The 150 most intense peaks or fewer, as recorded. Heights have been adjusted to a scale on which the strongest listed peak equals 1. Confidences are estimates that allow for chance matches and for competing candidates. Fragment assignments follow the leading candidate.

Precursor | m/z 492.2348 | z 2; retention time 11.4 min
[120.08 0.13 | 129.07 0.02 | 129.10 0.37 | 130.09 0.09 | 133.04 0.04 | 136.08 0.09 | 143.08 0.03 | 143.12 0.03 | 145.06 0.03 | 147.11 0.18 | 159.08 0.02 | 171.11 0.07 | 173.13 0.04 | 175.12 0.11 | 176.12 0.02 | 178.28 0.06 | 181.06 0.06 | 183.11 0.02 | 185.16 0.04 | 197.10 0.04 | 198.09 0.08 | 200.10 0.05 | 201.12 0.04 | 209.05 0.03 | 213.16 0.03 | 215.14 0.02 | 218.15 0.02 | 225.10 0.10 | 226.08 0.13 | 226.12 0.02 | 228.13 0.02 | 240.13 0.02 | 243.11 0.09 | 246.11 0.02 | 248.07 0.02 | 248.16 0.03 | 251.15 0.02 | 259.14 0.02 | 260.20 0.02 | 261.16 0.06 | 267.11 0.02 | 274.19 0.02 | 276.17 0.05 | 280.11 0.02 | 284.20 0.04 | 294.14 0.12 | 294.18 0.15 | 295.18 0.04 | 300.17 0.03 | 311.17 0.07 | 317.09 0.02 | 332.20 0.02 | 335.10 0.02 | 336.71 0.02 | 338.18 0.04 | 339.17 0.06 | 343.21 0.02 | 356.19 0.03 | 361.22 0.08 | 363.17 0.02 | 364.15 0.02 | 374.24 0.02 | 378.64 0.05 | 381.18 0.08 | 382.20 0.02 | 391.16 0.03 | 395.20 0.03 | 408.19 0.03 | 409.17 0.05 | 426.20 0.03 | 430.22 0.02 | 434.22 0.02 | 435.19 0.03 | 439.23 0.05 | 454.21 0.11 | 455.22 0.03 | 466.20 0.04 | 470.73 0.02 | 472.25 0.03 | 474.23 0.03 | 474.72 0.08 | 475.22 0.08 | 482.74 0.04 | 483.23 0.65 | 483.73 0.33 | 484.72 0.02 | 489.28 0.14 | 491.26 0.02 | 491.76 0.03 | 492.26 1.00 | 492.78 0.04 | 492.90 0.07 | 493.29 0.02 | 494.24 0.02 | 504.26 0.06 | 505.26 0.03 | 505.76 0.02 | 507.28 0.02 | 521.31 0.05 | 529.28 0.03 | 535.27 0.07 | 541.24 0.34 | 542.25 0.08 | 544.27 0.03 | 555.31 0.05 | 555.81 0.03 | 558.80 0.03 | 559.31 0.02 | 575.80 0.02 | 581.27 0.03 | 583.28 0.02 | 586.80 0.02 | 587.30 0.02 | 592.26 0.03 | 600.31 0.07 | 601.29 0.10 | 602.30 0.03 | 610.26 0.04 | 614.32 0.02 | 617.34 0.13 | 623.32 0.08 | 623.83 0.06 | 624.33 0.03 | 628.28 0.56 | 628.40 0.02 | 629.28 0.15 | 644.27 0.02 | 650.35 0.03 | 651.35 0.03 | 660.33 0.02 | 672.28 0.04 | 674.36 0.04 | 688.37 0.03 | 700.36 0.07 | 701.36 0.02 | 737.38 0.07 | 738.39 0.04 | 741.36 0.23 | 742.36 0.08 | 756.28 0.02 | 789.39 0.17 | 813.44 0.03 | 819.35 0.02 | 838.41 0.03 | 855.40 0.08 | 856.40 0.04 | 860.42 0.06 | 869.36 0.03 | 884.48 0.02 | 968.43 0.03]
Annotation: imm F 120.08, y1-H2O 129.10, y1-NH3 130.09, imm C(cam) 133.04, y1 147.11, int. LS-CO 173.13, int. LS-H2O 183.11, int. LS 201.12, b2-H2O 225.10, b2-NH3 226.08, int. NL 228.13, b2 243.11, int. SC[+57.0215] 248.07, y2-H2O 276.17, y2 294.18, int. SSC[+57.0215]-H2O 317.09, int. SSC[+57.0215] 335.10, b3-H2O 338.18, b3-NH3 339.17, b3 356.19, b4-NH3 426.20, y3 454.21, y3 M+1 455.22, precursor-H2O(2+) 483.23, precursor-H2O(2+) M+1 483.73, y4 541.24, y4 M+1 542.25, y5-H2O 610.26, y5 628.28, y5 M+1 629.28, b6-H2O 672.28, y6 741.36, y6 M+1 742.36, b7-H2O 819.35, y7 855.40, y7 M+1 856.40
Sequences that fit:
- QNLSSC[+57.0215]FK [very strong, 99%]
Formula: C41H66N12O14S; Theoretical neutral mass: 982.4542 Da; Precursor mass error: +0.8 ppm; Cleavages seen: 7 of 7; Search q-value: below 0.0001; Residues the ladder does not order: none
Further peaks fit a co-eluting peptide: SGTSEFLNK, charge 2, m/z 491.75; its peaks: b2 145.06, b3 246.11, y2 261.16, y3 374.24, y4 521.31, y5 650.35, y6 737.38

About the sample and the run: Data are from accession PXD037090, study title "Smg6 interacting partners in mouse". Source species: Mus musculus. Digestion was done with trypsin. The measurements used LTQ Orbitrap Elite as the mass spectrometer and HCD for fragmentation.